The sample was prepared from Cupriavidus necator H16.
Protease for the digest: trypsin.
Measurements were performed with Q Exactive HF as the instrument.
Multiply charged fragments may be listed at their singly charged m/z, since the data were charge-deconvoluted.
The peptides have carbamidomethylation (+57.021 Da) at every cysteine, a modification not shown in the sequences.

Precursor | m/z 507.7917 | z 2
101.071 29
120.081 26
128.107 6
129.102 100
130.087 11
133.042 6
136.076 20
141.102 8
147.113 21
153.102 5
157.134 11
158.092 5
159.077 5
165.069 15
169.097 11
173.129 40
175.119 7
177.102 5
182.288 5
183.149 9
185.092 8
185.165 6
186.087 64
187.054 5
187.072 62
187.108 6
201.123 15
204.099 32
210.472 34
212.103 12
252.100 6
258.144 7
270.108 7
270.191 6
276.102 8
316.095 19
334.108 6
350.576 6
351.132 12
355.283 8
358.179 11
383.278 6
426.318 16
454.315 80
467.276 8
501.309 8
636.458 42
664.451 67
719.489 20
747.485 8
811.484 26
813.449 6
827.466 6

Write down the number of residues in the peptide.
Number of residues: 9.

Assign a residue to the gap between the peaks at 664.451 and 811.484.
A gap of 147.033 fits methionine (M) with oxidation, residue mass 147.035.

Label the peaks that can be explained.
{"y2": 204.099, "y3": 351.132, "b2": 270.191, "b3": 383.278, "b4": 454.315, "b6": 664.451, "b7": 811.484, "y2-H2O": 186.087, "y2-NH3": 187.072, "y3-NH3": 334.108, "b7-CH4SO": 747.485, "a3": 355.283, "a4": 426.318, "a6": 636.458, "internal PLM(+15.99)": 358.179, "Imm-Q": 101.071}

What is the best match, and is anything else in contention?
1. RLLAPLM(+15.99)QG (0.99)